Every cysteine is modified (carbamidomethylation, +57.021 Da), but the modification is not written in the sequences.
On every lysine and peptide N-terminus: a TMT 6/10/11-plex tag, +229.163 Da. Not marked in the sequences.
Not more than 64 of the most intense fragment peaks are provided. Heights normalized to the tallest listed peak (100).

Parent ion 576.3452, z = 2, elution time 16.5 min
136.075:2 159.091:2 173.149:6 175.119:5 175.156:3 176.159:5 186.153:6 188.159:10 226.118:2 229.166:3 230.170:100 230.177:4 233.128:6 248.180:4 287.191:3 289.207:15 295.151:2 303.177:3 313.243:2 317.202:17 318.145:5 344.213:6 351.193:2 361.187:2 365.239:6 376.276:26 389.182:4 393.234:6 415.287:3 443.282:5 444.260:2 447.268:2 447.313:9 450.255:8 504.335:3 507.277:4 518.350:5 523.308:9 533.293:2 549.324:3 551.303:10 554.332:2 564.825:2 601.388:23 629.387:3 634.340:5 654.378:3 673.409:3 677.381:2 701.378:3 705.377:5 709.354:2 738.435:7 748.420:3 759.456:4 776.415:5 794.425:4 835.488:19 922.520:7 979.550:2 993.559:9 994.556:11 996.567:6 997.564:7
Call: SPYGAAK
ID confidence: good
Mods: only the fixed ones
Formula: C47[13C]8H88N10[15N]2O14
Mass error: +0.6 ppm
Explained intensity: 50%
Cleavages seen: 5 of 6
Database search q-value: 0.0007
Protein match: GDP-mannose 4,6 dehydratase (Gmds, F7FFK9)
Protein positions: 177-183
Organism: Rattus norvegicus
Measured neutral mass: 1150.676 Da
Residues the ladder does not order: Y3-G4
Assigned peaks:
- 230.170: intact tag
- 376.276: y1
- 835.488: y6
- 317.202: b1
- 289.207: a1
- 447.313: y2
- 738.435: y5
- 318.145: internal PYG
- 518.350: y3
- 634.340: b4
- 776.415: b6
- 705.377: b5
- 389.182: internal PYGA
- 549.324: a3
- 748.420: a6
- 136.075: imm. Y
- 677.381: a5

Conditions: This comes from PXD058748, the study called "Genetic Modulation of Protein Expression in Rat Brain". Organism of origin: Rattus norvegicus. Recorded for this sample: material: whole brain. Proteolysis was carried out with trypsin. MS2 spectra: HCD, acquired on Orbitrap Fusion.